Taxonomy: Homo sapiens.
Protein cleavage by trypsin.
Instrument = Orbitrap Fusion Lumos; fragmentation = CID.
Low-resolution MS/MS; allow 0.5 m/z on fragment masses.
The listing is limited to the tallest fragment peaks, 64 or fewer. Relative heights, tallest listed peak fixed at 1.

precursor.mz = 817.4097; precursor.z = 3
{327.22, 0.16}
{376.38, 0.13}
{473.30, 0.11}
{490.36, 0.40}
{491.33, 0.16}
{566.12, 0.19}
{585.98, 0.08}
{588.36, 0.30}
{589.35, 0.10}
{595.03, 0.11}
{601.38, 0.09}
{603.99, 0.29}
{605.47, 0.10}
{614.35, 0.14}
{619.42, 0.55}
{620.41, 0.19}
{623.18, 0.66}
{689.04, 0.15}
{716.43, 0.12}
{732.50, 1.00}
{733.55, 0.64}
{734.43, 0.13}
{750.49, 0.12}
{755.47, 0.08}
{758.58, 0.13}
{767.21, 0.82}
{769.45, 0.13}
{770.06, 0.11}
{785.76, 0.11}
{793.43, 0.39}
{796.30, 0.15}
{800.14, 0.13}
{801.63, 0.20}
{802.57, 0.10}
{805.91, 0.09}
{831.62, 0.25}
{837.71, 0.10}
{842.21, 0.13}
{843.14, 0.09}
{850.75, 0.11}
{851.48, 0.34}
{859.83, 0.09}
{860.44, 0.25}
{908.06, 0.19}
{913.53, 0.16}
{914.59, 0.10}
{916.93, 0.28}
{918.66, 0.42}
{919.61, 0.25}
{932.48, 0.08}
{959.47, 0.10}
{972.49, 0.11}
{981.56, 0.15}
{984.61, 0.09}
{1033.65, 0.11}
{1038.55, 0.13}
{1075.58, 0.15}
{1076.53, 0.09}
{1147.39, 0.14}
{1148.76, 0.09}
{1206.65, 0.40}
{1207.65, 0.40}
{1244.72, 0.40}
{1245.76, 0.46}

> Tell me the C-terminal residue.
Lysine, K.

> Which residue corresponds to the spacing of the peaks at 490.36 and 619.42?
The gap equals 129.06 and corresponds to glutamate (E), which has a residue mass of 129.04.

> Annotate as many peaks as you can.
376.38 (y1 +K(tmt)) | 490.36 (y2 +N) | 619.42 (y3 +E) | 732.50 (y4 +L) | 831.62 (y5 +V) | 918.66 (y6 +S) | 1033.65 (y7 +D) | 1244.72 (y9 +PN) | 623.18 (y9^2) | 716.43 (b4) | 1075.58 (b7 +TEE) | 1206.65 (b8 +M) | 603.99 (b8^2) | 767.21 (b11^2 +PND) | 473.30 (y2-NH3) | 601.38 (y3-H2O) | 491.33 (y2 iso1) | 620.41 (y3 iso1) | 919.61 (y6 iso1) | 1076.53 (b7 iso1)

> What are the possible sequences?
ENDK(tmt)TEEMPNDSVLENK(tmt) (99%)

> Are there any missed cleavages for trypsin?
Cleavage did not occur after K4; the total is 1.

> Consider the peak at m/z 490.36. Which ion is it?
The peak at m/z 490.36 is y2: the last 2 residues (NK), charge 1+.

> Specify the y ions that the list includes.
y1, y2, y3, y4, y5, y6, y7 and y9.